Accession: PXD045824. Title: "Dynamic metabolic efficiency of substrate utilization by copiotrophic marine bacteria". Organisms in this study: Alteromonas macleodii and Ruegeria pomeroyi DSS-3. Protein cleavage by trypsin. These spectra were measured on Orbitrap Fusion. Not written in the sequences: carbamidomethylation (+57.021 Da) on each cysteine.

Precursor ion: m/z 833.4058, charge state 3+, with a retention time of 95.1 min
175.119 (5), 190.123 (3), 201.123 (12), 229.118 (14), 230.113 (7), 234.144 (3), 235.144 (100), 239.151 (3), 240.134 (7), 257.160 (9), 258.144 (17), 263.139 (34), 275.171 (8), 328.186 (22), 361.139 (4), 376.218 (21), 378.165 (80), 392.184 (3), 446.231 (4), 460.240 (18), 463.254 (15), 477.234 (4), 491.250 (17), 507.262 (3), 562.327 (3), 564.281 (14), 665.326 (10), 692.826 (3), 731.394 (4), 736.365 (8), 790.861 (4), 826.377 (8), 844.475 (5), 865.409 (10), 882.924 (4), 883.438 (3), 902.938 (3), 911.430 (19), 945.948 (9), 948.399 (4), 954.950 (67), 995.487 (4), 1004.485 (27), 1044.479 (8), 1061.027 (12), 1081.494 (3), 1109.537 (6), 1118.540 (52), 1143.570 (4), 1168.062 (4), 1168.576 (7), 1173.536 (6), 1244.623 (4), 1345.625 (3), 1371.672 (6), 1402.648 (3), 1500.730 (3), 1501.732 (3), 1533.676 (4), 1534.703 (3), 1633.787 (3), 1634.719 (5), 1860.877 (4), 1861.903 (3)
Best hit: YVDLVSGIAVRDETDEATGMTQK - firm, 99%
Chemical formula: C105H172N28O40S; Monoisotopic mass: 2497.2006 Da; Matched intensity: 80%; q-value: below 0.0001; Neutral mass: 2497.196 Da
Annotated peaks: 275.171 -> y2, 376.218 -> y3, 507.262 -> y4, 564.281 -> y5, 665.326 -> y6, 736.365 -> y7, 865.409 -> y8, 790.861 -> y14++, 826.377 -> y15++, 882.924 -> y16++, 911.430 -> y17++, 954.950 -> y18++, 1004.485 -> y19++, 1061.027 -> y20++, 1118.540 -> y21++, 263.139 -> b2, 378.165 -> b3, 491.250 -> b4, 257.160 -> y2-H2O, 258.144 -> y2-NH3, 1634.719 -> y15-NH3, 945.948 -> y18-H2O++, 995.487 -> y19-H2O++, 1109.537 -> y21-H2O++, 235.144 -> a2, 463.254 -> a4, 201.123 -> internal-DL-CO, 229.118 -> internal-DL, 230.113 -> internal-TQ, 328.186 -> internal-VDL